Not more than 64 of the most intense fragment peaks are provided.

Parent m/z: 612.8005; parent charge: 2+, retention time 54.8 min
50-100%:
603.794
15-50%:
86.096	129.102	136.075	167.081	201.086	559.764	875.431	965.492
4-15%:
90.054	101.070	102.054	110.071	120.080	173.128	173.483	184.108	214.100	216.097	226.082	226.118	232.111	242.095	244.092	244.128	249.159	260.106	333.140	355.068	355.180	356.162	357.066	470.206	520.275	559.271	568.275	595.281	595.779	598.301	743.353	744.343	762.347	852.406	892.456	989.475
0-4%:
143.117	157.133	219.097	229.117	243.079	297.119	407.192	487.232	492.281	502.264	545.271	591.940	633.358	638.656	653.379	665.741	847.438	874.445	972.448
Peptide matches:
1. QMIDKYINEA (0.99)
Molecular formula: C53H85N13O18S; Calculated monoisotopic mass: 1223.5856 Da; Mass error: +0.7 ppm; Backbone bonds with an ion: 5 of 9; Protein: Centrosomal protein of 295 kDa (CEP295, Q9C0D2); Protein positions: 2046-2055; Organism: Homo sapiens; Neutral mass: 1223.586 Da; Residues whose order the peaks leave open: Q1-M2, D4-I7
Peak identities:
L/I immonium 86.096
y1 90.054
a1 101.070
E immonium 102.054
Y immonium 136.075
y2-H2O 201.086
internal NE-CO 216.097
y2 219.097
internal NE-H2O 226.082
internal ID 229.117
a2 232.111
b2-H2O 242.095
b2-NH3 243.079
internal NE 244.092
internal DK 244.128
b2 260.106
y3 333.140
b3-H2O 355.180
b3-NH3 356.162
internal DKY 407.192
b4-H2O 470.206
internal IDKY 520.275
b9-H2O++ 559.271
b9-NH3++ 559.764
b9++ 568.275
b5-H2O 598.301
parent-H2O++ 603.794
b6-NH3 762.347
y7 852.406
b7-H2O 874.445
b7-NH3 875.431
b7 892.456
y8 965.492
b8-NH3 989.475

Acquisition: Sample species: Homo sapiens. Sample conditions: run type: fraction series; strain: SK-N-MC expressing HLA-A*02:01; material: cells; health: Ewing sarcoma; treatment: interferon gamma; dose: 100 IU/mL; time: 24 h; extract: HLA class I peptides (bb7.2 immunoprecipitation); fraction: 7. There was no protease digestion in this experiment. Instrument = Orbitrap Fusion; fragmentation = HCD.